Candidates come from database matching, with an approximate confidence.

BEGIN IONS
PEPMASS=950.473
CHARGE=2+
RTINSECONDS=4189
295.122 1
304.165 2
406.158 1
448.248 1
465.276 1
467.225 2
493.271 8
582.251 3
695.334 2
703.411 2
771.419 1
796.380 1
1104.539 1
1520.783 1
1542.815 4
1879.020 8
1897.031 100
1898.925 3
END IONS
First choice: [Carbamidomethyl]-VFYDLTSKPPGTIEFE
Assignment confidence: 40%
Next best: another sequence or form, probability 60%
Precursor neutral mass: 1898.931 Da
Assignments: b_2 (304.17) | y_3-H2O (406.16) | b_3 (467.23) | b_4 (582.25) | b_5 (695.33) | b_6 (796.38) | y_10 (1104.54)

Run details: The protein sample was treated with trypsin for digestion.